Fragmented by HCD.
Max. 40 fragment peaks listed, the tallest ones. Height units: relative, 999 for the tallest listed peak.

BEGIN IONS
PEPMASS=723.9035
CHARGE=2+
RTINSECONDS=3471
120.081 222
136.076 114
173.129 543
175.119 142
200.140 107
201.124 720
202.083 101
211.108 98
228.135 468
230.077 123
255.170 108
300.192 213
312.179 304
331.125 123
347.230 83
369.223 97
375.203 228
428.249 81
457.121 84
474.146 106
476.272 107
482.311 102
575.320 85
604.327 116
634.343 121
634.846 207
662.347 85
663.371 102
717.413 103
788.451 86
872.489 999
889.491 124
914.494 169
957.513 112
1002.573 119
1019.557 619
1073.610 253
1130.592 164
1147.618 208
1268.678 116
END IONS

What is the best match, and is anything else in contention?
SLVQFPLWESLK
Estimated confidence: almost certain, 99%
Competing matches: none in contention

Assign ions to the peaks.
imm(F) = 120.08 | a(2) = 173.13 | internal VQ-CO = 200.14 | b(2) = 201.12 | internal VQ = 228.14 | b(3) = 300.19 | y(3) = 347.23 | internal VQF = 375.20 | b(4) = 428.25 | y(4) = 476.27 | b(5) = 575.32 | y(5) = 662.35 | y(7) = 872.49 | y(8) = 1019.56 | y(9)-NH3 = 1130.59 | y(9) = 1147.62

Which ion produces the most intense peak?
m/z 872.489, ion y(7), the last 7 residues (PLWESLK), charge 1+.